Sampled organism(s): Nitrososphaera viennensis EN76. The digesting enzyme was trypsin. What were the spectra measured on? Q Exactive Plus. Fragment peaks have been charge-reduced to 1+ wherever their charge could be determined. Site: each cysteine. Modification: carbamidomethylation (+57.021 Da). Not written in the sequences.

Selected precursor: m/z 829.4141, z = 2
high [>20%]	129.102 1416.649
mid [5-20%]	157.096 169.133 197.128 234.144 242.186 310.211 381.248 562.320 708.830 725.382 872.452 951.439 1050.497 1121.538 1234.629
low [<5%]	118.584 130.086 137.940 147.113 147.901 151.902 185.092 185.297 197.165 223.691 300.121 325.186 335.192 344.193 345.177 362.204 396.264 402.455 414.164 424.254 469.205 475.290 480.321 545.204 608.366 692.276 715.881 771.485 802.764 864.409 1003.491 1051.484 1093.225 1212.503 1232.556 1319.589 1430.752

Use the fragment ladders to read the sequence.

Precursor m/z 829.4141 at 2+ works out to 1656.814 Da neutral mass.

The y ladder begins at 19.018 (water plus a proton) and is read from the C-terminus:
y1 147.113: +128.095 = K
y2 234.144: +87.031 = S
y3 362.204: +128.060 = Q
y4 475.290: +113.086 = L/I
y5 562.320: +87.030 = S
y6 725.382: +163.062 = Y
y7 872.452: +147.070 = F
y8 1003.491: +131.039 = M
y10 1232.556: +229.065 = a gap that fits D + N (order open)
y11 1319.589: +87.033 = S
y12 1416.649: +97.060 = P
From the end of the y ladder to the whole peptide (MH+): 241.17 = a gap that fits K + L/I (order open)

Putting the steps together: (241.17 Da)PS(229.065 Da)MFYSLQSK. This is not a full sequence. I and L are not distinguished.

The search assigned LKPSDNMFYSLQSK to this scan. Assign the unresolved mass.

241.17: LK, 241.179 by calculation
229.065: DN, 229.070 by calculation
The whole peptide comes to 1656.818 Da, against 1656.814 measured.

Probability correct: 0.99
Identified fragments: 129.10 -> y1-H2O, 130.09 -> y1-NH3, 147.11 -> y1, 234.14 -> y2, 242.19 -> b2, 300.12 -> int(PSD), 344.19 -> y3-H2O, 345.18 -> y3-NH3, 362.20 -> y3, 414.16 -> int(PSDN), 475.29 -> y4, 545.20 -> int(PSDNM), 562.32 -> y5, 692.28 -> int(PSDNMF), 708.83 -> y12^2+, 725.38 -> y6, 872.45 -> y7, 1003.49 -> y8, 1232.56 -> y10, 1319.59 -> y11, 1416.65 -> y12